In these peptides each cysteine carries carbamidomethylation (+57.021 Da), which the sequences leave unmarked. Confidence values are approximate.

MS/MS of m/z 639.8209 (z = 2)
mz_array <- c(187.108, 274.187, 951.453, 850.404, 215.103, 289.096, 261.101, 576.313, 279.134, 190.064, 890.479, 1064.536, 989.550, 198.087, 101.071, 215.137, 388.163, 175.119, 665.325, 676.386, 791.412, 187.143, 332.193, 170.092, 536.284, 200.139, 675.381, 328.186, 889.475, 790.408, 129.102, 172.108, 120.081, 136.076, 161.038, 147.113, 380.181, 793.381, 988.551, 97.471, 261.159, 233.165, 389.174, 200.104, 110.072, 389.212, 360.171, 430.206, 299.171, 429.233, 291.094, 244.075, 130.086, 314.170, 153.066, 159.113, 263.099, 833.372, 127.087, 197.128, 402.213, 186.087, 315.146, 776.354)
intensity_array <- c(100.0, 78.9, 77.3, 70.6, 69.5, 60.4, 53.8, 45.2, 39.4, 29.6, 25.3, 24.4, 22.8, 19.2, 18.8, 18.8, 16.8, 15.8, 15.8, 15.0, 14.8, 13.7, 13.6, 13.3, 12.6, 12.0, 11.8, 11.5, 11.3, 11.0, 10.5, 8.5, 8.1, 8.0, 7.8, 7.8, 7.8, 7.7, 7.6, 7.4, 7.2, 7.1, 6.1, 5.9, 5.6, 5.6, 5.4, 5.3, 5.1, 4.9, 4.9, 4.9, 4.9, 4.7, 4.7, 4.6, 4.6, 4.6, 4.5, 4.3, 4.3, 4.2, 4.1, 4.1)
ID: DVLTGQEFDVR (prob. 0.99)
Modifications: none
Monoisotopic mass: 1277.6252 Da
Mass error: +1.6 ppm
Cleavages seen: 9 of 10
Protein: Glycerol-3-phosphate dehydrogenase, mitochondrial (Gpd2, Q64521)
Residues: 272-282
Protein's organism: Mus musculus
Precursor neutral mass: 1277.627 Da
Order taken from the database: D1-V2
Identified fragments: 101.071 [immonium Q]; 120.081 [immonium F]; 175.119 [y_1]; 186.087 [internal-GQ]; 187.108 [a_2]; 187.143 [internal-LT-CO]; 197.128 [internal-LT-H2O]; 215.103 [b_2]; 215.137 [internal-LT]; 274.187 [y_2]; 328.186 [b_3]; 389.212 [y_3]; 429.233 [b_4]; 536.284 [y_4]; 665.325 [y_5]; 776.354 [y_6-NH3]; 793.381 [y_6]; 833.372 [y_7-NH3]; 850.404 [y_7]; 951.453 [y_8]; 1064.536 [y_9]

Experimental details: Sample source (organism): Mus musculus. Conditions of this sample: genotype: wild type. Enzyme: trypsin. The instrument in this experiment was Q Exactive Plus; ions were fragmented by HCD.